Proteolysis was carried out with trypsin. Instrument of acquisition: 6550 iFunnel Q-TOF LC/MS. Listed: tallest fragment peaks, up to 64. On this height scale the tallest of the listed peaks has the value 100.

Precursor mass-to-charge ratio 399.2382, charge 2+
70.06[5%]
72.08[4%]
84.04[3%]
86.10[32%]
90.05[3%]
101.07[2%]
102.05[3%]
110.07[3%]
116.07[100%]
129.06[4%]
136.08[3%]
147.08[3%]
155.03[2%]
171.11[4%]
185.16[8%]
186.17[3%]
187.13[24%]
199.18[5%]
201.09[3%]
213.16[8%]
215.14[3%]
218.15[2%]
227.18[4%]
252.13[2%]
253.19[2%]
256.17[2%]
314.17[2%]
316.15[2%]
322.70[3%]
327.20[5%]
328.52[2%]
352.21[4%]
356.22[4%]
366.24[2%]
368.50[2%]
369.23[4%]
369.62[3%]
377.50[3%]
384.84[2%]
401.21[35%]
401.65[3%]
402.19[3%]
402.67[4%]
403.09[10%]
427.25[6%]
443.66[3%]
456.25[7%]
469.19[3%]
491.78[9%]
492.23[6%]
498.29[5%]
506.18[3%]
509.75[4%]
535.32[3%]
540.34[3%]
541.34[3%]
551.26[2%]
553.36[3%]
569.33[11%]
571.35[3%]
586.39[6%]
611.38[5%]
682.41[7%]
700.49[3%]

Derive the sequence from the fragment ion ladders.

A precursor at m/z 399.2382 with charge 2+ means a neutral mass of 796.462 Da.

Beginning at a proton (1.007), read the b ions from the N-terminus:
b2 227.18: +226.17 = perhaps L/I + L/I
b3 356.22: +129.04 = E
b4 427.25: +71.03 = A
b5 540.34: +113.09 = L/I
b6 611.38: +71.04 = A
b7 682.41: +71.03 = A
From: last b ion; to: whole peptide (MH+ - H2O); difference: 97.05 = P

Sequence with mass gaps: [226.17]EALAAP. Leu and Ile weigh the same, so both are written L.

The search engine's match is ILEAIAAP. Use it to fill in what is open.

- IL: calculated 226.168, observed 226.17
Its calculated mass is 796.469 Da, and the precursor gives 796.462.

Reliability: confident
Identified fragments: 116.07 -> y_1; 227.18 -> b_2; 356.22 -> b_3; 427.25 -> b_4; 540.34 -> b_5; 611.38 -> b_6; 682.41 -> b_7; 199.18 -> a_2; 256.17 -> internal AIA; 314.17 -> internal LEA; 327.20 -> internal AIAA; 70.06 -> imm P; 84.04 -> imm E-H2O; 86.10 -> imm L/I; 102.05 -> imm E